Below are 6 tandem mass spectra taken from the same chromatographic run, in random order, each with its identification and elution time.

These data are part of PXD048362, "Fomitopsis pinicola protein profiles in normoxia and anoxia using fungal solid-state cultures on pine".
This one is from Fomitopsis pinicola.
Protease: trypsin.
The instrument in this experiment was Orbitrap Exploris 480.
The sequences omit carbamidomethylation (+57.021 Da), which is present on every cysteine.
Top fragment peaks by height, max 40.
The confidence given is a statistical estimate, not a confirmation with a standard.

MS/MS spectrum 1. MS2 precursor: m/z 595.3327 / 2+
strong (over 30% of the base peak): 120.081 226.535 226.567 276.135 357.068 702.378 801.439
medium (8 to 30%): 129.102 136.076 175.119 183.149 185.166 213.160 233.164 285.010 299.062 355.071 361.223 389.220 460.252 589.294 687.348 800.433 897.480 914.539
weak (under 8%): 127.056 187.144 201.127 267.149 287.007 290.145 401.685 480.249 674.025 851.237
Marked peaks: 120.08 (F immonium); 175.12 (y1); 185.17 (internal-IV-CO); 213.16 (internal-IV); 276.14 (b3); 290.15 (y2); 361.22 (a4); 389.22 (b4); 460.25 (y4); 589.29 (y5); 702.38 (y6); 801.44 (y7); 914.54 (y8)
First choice: GAFIVLEGLDR, probability 0.99
Elution time: 79.2 minutes

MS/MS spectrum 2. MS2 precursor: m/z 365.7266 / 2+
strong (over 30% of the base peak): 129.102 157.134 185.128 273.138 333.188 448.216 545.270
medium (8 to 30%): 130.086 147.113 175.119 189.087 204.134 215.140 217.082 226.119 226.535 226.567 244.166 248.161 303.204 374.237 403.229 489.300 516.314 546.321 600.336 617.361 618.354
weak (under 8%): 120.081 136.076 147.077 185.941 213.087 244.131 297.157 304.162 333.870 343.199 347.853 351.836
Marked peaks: 129.10 (y1-H2O); 130.09 (y1-NH3); 147.11 (y1); 157.13 (a2); 185.13 (b2); 204.13 (y2); 226.12 (internal-AAT-H2O); 244.13 (internal-AAT); 303.20 (y3); 343.20 (internal-ATAV); 374.24 (y4); 546.32 (y6); 600.34 (y7-NH3); 617.36 (y7)
First choice: LAATAVGK, probability 0.99
Elution time: 14.9 minutes

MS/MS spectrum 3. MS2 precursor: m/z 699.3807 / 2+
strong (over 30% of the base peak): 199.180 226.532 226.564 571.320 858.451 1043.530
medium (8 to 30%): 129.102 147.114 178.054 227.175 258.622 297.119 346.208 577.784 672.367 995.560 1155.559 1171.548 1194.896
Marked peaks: 129.10 (y1-H2O); 147.11 (y1); 199.18 (a2); 227.18 (b2); 346.21 (y3); 571.32 (y5); 577.78 (y10-NH3++); 672.37 (y6); 858.45 (y7); 1043.53 (y9)
First choice: IIQGQWTPQAQK, probability 0.99
Elution time: 36.2 minutes

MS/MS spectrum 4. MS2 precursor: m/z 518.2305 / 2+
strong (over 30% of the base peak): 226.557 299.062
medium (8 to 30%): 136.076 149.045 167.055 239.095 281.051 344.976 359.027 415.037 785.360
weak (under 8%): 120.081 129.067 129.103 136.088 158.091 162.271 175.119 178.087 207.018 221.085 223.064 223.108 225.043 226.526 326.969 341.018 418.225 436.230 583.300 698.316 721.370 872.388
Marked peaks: 120.08 (F immonium); 136.08 (Y immonium); 158.09 (y1-NH3); 175.12 (y1); 223.11 (a2); 436.23 (y3); 583.30 (y4); 698.32 (y5); 785.36 (y6); 872.39 (y7)
First choice: YSSDFFNR, probability 0.99
Elution time: 44.9 minutes

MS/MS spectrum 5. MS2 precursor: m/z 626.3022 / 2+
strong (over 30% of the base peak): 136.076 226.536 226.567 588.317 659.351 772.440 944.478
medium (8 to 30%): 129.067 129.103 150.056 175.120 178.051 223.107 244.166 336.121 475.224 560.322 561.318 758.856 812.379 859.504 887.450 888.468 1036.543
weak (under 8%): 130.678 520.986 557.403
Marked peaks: 136.08 (Y immonium); 175.12 (y1); 336.12 (internal-YGD); 475.22 (y4); 588.32 (y5); 659.35 (y6); 772.44 (y7); 887.45 (y8); 944.48 (y9)
First choice: GSYGDLALANDR, probability 0.99
Elution time: 43.7 minutes

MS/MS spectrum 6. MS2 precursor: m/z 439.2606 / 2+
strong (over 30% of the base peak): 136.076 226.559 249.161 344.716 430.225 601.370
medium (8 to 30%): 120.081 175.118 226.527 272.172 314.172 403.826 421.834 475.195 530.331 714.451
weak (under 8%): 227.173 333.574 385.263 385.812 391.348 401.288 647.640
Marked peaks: 136.08 (Y immonium); 175.12 (y1); 249.16 (a2); 314.17 (internal-LAE); 401.29 (y3); 530.33 (y4); 601.37 (y5); 714.45 (y6)
First choice: YLAELLR, probability 0.99
Elution time: 56.4 minutes